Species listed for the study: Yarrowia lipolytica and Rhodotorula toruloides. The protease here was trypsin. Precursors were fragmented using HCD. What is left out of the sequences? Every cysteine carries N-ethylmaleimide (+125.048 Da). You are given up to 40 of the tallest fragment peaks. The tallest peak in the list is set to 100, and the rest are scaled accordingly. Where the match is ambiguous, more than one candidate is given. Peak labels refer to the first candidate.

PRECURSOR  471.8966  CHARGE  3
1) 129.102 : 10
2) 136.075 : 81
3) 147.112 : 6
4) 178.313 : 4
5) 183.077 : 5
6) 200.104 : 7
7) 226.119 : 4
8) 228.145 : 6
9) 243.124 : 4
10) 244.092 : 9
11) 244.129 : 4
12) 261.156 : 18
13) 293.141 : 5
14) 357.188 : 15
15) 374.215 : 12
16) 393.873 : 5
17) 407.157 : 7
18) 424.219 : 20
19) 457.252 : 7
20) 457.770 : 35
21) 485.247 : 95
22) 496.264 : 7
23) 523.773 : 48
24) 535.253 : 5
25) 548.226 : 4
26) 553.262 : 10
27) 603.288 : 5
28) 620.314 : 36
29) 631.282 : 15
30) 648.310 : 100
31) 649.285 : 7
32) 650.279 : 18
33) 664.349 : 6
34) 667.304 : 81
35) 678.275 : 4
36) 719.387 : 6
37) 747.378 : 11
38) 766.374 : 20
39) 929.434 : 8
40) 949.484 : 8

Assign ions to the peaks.
y1 +K at 147.112, y2 +N at 261.156, y3 +Y at 424.219, y4 +E at 553.262, y5 +N at 667.304, y6 +V at 766.374, y7 +Y at 929.434, b2 +RA at 228.145, b3 +E at 357.188, b4 +Q at 485.247, b4++ at 243.124, b5 +Y at 648.310, b6 +V at 747.378, y1-H2O at 129.102, y2-NH3 at 244.129, y4-H2O at 535.253, y5-NH3 at 650.279, b5-NH3 at 631.282, a4 at 457.252, a5 at 620.314, a6 at 719.387, int. NE at 244.092, int. NEY at 407.157, Y immonium at 136.075

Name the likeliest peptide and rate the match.
RAEQYVNEYNK, probability 99%

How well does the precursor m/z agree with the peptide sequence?
The mass error is -0.3 ppm, as the calculated m/z is 471.8968.

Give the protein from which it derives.
RHTO0S09e06502g1_1 (RHTO0S_09e06502g, A0A061BCB1, Rhodotorula toruloides), residues 47 to 57; number of other genes with the same peptide: 2.

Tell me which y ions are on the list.
y1, y2, y3, y4, y5, y6 and y7.

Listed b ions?
b2, b3, b4, b5 and b6.